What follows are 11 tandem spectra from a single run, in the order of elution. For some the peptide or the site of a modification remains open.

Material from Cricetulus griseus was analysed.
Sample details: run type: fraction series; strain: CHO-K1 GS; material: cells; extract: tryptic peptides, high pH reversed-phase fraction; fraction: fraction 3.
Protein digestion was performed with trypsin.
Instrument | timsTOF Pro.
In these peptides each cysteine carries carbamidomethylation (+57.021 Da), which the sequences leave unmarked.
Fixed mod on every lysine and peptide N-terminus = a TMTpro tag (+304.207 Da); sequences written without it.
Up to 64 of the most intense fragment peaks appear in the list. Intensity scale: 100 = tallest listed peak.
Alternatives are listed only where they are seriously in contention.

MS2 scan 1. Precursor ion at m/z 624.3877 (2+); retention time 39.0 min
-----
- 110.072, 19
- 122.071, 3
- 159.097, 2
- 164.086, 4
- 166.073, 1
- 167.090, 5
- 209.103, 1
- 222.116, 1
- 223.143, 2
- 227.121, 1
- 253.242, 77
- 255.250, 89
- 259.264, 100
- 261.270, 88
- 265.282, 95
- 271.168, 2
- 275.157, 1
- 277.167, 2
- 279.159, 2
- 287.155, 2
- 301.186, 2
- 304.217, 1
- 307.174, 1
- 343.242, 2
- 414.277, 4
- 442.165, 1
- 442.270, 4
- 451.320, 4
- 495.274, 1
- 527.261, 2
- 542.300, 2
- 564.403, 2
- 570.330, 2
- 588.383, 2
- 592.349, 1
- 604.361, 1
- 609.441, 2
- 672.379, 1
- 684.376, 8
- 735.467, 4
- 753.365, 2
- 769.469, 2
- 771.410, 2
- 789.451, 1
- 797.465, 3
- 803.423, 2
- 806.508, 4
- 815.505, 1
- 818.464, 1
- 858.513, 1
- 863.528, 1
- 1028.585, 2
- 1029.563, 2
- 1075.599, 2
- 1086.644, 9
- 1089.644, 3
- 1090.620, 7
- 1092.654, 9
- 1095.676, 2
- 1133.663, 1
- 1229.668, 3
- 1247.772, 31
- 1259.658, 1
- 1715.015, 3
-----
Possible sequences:
- HAGGLGK: 55%
- HAGGGLK: 30%
Peak identities, taking the likeliest candidate:
ion	m/z
y_1	451.32
y_5	735.47
y_6	806.51
b_1	442.27
b_3	570.33
b_6	797.47
a_1	414.28
precursor	1247.77
imm. H	110.07

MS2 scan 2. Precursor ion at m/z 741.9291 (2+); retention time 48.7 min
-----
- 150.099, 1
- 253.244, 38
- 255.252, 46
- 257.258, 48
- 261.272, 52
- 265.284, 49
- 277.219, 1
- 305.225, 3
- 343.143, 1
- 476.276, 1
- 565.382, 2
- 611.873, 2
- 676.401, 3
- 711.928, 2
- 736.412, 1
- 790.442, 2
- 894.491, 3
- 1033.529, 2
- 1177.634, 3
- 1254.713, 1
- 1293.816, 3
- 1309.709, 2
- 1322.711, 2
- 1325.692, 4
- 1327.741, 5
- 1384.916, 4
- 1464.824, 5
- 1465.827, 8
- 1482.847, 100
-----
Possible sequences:
- NGLSNQNK: 90%
Explained intensity: 28%
Order taken from the database: N1-G2, Q6-K8
Peak identities:
ion	m/z
y_5	894.49
b_2	476.28
b_4	676.40
b_5	790.44
precursor	1482.85

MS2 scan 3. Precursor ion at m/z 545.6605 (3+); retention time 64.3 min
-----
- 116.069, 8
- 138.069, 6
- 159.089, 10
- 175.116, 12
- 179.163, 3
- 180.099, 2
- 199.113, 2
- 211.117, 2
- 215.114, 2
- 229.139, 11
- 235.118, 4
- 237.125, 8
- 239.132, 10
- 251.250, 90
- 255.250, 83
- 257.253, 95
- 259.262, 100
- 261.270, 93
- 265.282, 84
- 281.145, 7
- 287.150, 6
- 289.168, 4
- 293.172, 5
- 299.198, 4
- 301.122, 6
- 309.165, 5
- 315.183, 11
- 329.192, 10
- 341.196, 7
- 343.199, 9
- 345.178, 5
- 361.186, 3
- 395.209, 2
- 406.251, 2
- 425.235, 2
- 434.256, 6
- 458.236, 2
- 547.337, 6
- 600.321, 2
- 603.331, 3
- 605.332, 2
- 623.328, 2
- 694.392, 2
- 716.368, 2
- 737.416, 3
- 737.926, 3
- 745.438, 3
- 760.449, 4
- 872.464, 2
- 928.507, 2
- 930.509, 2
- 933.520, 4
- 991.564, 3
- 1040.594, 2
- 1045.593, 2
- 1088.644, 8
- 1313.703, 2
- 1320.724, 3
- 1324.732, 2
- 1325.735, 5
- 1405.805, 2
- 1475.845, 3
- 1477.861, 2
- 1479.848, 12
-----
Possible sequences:
- ELPTKEPGR: 90%
Explained intensity: 6%
Order taken from the database: P3-T4, P7-G8
Peak identities:
ion	m/z
y_1	175.12
y_3	329.19
y_4	458.24
y_7	1088.64
b_1	434.26
b_2	547.34
b_4	745.44
y_2-NH3	215.11

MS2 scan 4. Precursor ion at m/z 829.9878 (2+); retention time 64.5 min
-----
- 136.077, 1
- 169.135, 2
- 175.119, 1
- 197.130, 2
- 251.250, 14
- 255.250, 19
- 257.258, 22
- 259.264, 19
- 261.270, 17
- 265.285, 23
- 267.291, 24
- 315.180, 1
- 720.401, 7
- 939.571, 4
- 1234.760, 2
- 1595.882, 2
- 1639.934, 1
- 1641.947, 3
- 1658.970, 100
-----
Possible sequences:
- KSDPVVSYR: 90%
Explained intensity: 44%
Order taken from the database: K1-D3, P4-V6, S7-Y8
Peak identities:
ion	m/z
y_1	175.12
y_6	720.40
b_3	939.57
b_6	1234.76
precursor	1658.97
imm. Y	136.08

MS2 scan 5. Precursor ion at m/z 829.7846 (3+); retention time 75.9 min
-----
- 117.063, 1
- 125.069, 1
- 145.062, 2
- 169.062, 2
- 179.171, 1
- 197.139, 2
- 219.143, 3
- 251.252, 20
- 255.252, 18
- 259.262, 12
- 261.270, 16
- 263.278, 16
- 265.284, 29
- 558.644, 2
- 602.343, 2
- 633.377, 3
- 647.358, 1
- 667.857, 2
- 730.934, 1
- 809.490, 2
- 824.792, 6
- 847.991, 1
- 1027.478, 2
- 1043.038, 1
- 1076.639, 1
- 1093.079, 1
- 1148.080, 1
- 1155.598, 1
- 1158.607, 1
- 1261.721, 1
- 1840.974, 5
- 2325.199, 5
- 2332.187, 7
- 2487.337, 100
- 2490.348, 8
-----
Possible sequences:
- VQDGQKPVFSSATGNSTR: 60%
- something unlisted: 40%
Peak identities:
ion	m/z
y_10	1027.48
y_15	1840.97
b_3	647.36
b_8^2	730.93
b_10^2	847.99
precursor	2487.34

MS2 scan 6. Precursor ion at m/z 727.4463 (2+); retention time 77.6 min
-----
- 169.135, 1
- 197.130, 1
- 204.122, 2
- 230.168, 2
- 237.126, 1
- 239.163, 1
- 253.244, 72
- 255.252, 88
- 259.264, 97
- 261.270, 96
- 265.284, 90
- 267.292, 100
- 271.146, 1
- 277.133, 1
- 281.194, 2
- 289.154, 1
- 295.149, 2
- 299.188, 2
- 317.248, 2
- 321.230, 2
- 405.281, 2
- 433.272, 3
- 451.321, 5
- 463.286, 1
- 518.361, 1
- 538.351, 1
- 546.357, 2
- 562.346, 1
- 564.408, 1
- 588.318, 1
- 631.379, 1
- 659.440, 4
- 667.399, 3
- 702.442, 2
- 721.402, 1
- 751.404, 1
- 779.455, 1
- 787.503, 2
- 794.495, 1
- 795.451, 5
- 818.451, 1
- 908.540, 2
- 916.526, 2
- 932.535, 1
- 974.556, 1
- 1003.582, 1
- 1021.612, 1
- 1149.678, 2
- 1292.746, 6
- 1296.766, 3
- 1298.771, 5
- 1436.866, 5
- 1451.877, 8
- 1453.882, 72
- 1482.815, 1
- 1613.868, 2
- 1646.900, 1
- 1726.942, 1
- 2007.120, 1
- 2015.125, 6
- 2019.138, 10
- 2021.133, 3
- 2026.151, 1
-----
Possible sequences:
- QLIQESK: 90%
Explained intensity: 14%
Order taken from the database: none
Peak identities:
ion	m/z
y_1	451.32
y_2	538.35
y_3	667.40
y_4	795.45
y_5	908.54
y_6	1021.61
b_1	433.27
b_2	546.36
b_3	659.44
b_4	787.50
b_5	916.53
b_6	1003.58
a_1	405.28
a_2	518.36
precursor	1453.88

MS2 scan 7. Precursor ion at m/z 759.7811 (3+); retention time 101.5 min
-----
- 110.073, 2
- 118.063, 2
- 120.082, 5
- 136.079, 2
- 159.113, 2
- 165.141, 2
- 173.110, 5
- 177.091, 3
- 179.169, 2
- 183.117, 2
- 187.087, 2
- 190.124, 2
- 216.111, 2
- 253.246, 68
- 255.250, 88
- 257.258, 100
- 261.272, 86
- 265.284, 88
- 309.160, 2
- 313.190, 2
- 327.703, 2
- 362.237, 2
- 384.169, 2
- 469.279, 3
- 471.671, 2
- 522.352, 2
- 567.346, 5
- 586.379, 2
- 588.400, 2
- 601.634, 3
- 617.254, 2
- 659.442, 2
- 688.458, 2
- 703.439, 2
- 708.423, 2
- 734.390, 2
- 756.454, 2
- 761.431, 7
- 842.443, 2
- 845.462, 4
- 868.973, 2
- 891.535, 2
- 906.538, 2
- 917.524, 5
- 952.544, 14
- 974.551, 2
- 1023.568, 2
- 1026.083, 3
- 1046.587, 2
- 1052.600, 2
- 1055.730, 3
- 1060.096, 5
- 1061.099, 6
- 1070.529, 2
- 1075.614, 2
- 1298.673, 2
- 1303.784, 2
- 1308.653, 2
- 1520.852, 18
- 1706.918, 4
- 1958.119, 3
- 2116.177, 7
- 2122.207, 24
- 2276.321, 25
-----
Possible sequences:
- GLIAEEGKDSFAK: 90%
Explained intensity: 5%
Order taken from the database: K8-D9, S10-F11, A12-K13
Peak identities:
ion	m/z
y_2	522.35
y_4	756.45
y_6	1303.78
y_10^2	845.46
b_1	362.24
b_3	588.40
b_4	659.44
b_6	917.52
b_7	974.55
b_9^2	761.43
imm. F	120.08

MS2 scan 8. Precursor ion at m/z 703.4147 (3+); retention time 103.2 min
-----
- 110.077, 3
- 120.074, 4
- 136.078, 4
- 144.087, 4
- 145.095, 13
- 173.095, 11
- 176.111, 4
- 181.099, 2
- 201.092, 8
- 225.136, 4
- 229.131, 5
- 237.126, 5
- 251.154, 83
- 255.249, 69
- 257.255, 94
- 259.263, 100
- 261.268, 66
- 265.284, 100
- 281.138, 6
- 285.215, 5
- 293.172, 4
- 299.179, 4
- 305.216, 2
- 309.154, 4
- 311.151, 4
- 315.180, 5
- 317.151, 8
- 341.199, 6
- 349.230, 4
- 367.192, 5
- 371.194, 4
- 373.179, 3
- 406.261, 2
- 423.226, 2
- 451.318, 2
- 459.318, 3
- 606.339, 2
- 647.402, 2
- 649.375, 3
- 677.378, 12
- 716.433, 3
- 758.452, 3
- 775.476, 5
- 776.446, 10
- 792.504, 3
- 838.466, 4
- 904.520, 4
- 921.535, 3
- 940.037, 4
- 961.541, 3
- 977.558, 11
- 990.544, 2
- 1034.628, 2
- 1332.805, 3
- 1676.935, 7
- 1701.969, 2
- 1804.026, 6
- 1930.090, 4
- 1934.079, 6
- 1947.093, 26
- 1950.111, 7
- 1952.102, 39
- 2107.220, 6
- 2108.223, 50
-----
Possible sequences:
- TAEAVQGLLEQGRK: 90%
Explained intensity: 12%
Order taken from the database: A2-E3, Q11-R13
Peak identities:
ion	m/z
y_1	451.32
y_4	792.50
y_5	921.54
y_6	1034.63
y_9	1332.81
y_10^2	716.43
b_1	406.26
b_3	606.34
b_4	677.38
b_5	776.45
b_6	904.52
b_7	961.54
y_4-NH3	775.48
precursor	2108.22
whole tag	305.22

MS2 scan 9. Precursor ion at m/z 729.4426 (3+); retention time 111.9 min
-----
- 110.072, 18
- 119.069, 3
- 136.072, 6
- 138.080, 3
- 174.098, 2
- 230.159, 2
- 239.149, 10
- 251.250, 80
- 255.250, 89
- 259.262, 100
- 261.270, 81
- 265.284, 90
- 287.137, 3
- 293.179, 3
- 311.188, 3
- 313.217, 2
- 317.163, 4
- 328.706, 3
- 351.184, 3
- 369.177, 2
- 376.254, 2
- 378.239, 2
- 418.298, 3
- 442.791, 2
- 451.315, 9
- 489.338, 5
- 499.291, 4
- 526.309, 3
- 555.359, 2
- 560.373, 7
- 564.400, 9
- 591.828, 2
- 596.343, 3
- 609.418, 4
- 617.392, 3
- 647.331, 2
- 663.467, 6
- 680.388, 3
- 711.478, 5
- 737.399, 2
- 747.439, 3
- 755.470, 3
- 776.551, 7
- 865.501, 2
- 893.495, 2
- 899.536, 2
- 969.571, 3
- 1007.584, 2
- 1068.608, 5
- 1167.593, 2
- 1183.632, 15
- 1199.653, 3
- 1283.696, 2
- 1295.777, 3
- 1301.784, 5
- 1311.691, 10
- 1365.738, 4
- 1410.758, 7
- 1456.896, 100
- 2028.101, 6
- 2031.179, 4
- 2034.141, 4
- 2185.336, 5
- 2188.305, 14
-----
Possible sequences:
- LHTVQNADQVLVLK: 90%
Explained intensity: 13%
From protein: Antigen peptide transporter 2 (I79_013187, G3HQT1)
Residues: 663-676
Order taken from the database: Q5-N6
Peak identities:
ion	m/z
y_1	451.32
y_2	564.40
y_3	663.47
y_4	776.55
b_1	418.30
b_2	555.36
b_3^2	328.71
b_4	755.47
b_4^2	378.24
b_6^2	499.29
b_7	1068.61
b_8	1183.63
b_9	1311.69
b_10	1410.76
a_9	1283.70
imm. H	110.07

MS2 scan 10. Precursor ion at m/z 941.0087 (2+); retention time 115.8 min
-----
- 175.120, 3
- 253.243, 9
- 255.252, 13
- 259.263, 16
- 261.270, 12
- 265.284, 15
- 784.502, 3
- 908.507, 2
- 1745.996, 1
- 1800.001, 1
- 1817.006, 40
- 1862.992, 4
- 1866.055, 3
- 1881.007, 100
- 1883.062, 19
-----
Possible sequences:
- SLNSEM[+15.9949]DGILVNLR: 60%
- something unlisted: 40%
Peak identities:
ion	m/z
y_1	175.12
y_7	784.50
precursor	1881.01

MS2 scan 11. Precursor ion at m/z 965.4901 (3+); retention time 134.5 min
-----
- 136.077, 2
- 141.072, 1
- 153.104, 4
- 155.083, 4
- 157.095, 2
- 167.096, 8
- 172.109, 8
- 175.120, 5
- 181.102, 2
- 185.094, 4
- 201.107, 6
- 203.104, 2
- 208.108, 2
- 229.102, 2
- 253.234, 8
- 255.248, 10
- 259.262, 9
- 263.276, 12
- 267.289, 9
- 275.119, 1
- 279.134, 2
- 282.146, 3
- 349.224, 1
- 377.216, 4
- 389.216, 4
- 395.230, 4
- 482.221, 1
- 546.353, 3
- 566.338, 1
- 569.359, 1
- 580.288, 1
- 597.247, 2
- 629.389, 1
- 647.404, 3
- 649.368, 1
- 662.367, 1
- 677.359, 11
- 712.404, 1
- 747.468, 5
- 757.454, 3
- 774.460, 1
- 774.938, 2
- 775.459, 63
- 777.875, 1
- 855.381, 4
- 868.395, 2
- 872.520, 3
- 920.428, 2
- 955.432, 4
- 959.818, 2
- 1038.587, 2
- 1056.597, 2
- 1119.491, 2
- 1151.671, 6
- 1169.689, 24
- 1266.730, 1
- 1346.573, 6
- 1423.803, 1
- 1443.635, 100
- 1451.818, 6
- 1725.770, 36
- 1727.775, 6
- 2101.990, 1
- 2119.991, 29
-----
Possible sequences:
- LQTQPPSLPGQPPMYSGTIDCFR: 99%
Explained intensity: 72%
Order taken from the database: L1-Q2, P6-S7, G10-Q11, P13-Y15, G17-I19, C21-F22
Peak identities:
ion	m/z
y_1	175.12
y_3	482.22
y_4	597.25
y_7	868.40
y_8	955.43
y_11	1346.57
y_12	1443.64
y_15	1725.77
y_19	2119.99
b_2	546.35
b_3	647.40
b_4	775.46
b_5	872.52
b_7	1056.60
b_8	1169.69
b_9	1266.73
b_11	1451.82
y_19-H2O	2101.99
b_3-H2O	629.39
b_4-H2O	757.45
b_7-H2O	1038.59
b_8-H2O	1151.67
a_4	747.47
precursor-NH3^3	959.82
int PG	155.08
int PM-CO	201.11
int PM	229.10
int PPS	282.15
int PPSL	395.23
imm. Y	136.08